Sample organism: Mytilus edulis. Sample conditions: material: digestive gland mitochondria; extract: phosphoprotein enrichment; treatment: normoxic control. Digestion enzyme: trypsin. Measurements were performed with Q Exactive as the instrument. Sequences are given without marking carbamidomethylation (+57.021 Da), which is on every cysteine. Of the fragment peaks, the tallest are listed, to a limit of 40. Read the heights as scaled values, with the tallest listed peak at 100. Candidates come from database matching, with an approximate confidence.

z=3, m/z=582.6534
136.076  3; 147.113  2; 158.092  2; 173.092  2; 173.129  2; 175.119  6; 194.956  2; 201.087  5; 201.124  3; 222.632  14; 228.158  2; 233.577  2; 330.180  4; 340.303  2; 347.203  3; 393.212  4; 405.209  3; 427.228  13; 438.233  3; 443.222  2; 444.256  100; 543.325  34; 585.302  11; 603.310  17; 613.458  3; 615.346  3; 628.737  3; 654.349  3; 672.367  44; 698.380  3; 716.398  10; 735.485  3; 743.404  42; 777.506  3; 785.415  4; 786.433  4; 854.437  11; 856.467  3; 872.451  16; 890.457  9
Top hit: TPIGSFLSSLAEVPATR
Assignment confidence: confident
PTMs: none | Theoretical neutral mass: 1744.9359 Da | Precursor mass error: +1.4 ppm | Matched intensity: 86% | Backbone bonds with an ion: 9 of 16 | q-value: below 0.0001 | Protein match: acetyl-CoA C-acetyltransferase (MEDL_23607, A0A8S3RLH2) | Protein positions: 34-50 | Residues the ladder does not order: T1-F6, A15-T16
Peak labels: 175.119: y1; 347.203: y3; 444.256: y4; 222.632: y4^2+; 543.325: y5; 672.367: y6; 743.404: y7; 603.310: b6; 716.398: b7; 890.457: b9; 158.092: y1-17; 330.180: y3-17; 427.228: y4-17; 438.233: b5-18; 585.302: b6-18; 698.380: b7-18; 785.415: b8-18; 872.451: b9-18; 173.092: internal AT; 173.129: internal LS-28; 201.087: internal AE; 201.124: internal LS; 615.346: internal PIGSFL